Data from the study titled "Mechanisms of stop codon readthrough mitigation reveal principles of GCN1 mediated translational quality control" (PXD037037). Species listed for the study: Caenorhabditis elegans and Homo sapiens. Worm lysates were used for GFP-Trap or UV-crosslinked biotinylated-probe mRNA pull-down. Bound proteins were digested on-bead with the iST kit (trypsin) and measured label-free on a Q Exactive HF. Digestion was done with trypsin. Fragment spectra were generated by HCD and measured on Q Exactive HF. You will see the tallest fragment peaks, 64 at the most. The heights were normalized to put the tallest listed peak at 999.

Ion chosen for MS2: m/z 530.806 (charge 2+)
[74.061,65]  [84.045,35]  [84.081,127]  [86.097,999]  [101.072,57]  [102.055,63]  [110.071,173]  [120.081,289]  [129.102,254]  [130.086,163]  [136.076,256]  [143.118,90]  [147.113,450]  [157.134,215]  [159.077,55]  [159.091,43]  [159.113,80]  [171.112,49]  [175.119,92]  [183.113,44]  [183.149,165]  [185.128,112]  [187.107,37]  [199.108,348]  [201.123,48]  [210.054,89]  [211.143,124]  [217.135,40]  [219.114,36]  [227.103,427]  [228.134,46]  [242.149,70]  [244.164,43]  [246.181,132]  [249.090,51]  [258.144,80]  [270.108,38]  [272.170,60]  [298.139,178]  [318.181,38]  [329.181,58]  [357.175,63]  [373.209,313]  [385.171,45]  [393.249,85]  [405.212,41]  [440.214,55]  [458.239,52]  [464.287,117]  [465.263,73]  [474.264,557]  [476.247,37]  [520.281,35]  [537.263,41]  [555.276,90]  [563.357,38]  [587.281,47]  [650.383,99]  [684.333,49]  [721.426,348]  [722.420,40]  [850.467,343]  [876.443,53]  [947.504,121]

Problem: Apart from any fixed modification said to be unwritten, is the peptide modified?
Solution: No modifications to list.

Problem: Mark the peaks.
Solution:
L/I immonium 86.097
y9^2+ 474.264
y1 147.113
int. PE 227.103
y7 721.426
int. PE-CO 199.108
y8 850.467
F immonium 120.081
y1-H2O 129.102
int. PEA 298.139
a2 183.149
y1-NH3 130.086
y2 246.181
K-NH3 immonium 84.081
b2 211.143
y4 464.287
y6 650.383
int. VA-CO 143.118
int. PEASVA 555.276
y3 393.249
int. ASV 258.144
int. SV-CO 159.113
y9-H2O^2+ 465.263
E immonium 102.055
int. ASVA 329.181
int. AS 159.077
int. VA 171.112
int. PEAS 385.171
int. SVAF 405.212
int. VAF 318.181
y5 563.357
int. SV 187.107
int. AF 219.114
E-H2O immonium 84.045

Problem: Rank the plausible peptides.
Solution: LPEASVAFVK
Assignment confidence: almost certain, 99%